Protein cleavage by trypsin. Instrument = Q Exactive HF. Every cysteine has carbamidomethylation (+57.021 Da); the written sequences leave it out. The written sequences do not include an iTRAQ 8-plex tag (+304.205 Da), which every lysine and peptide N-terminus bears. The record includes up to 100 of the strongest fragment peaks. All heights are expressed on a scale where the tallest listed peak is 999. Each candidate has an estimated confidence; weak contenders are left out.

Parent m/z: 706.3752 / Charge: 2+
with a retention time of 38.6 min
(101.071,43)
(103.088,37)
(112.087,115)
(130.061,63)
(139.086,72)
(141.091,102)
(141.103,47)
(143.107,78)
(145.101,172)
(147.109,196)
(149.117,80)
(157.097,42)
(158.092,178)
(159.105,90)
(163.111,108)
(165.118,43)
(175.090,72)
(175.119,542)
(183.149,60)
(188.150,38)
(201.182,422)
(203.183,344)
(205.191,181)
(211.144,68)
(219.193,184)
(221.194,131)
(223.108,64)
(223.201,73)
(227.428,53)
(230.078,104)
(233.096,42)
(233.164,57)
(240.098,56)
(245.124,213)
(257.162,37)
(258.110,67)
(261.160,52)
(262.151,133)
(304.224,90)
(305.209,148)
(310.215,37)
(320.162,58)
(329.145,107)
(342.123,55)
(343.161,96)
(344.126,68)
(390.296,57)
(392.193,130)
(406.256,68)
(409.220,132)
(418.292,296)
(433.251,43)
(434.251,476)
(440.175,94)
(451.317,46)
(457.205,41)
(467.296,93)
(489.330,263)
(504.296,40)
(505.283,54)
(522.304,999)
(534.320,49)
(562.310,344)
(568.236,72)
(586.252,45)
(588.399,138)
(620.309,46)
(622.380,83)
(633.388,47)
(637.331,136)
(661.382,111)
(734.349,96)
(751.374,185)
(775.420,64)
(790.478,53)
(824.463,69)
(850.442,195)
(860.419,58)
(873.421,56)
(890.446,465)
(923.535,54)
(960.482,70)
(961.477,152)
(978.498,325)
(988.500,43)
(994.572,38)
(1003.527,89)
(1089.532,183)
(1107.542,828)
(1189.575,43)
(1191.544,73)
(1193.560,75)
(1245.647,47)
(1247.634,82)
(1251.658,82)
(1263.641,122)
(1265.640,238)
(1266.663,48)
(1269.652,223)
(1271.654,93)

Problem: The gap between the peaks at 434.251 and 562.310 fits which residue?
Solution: With a residue mass of 128.059, glutamine (Q) matches the gap of 128.059.

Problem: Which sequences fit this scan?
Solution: EQVNDLFSR (99%)

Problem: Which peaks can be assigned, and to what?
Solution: {"101.071": "Imm-Q", "112.087": "Imm-R-NH3", "158.092": "y1-NH3", "175.119": "y1", "230.078": "int(ND)", "233.164": "int(LF-CO)", "245.124": "y2-NH3", "261.160": "int(LF)", "262.151": "y2", "329.145": "int(VND)", "343.161": "int(NDL)", "392.193": "y3-NH3", "406.256": "a1", "409.220": "y3", "434.251": "b1", "457.205": "int(QVND)", "504.296": "y4-H2O", "505.283": "y4-NH3", "522.304": "y4", "534.320": "a2", "562.310": "b2", "620.309": "y5-NH3", "633.388": "a3", "637.331": "y5", "661.382": "b3", "734.349": "y6-NH3", "751.374": "y6", "775.420": "b4", "850.442": "y7", "873.421": "b5-NH3", "890.446": "b5", "960.482": "y8-H2O", "961.477": "y8-NH3", "978.498": "y8", "1003.527": "b6"}

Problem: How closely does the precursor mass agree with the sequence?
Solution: With a calculated m/z of 706.3778, the error comes to -3.6 ppm.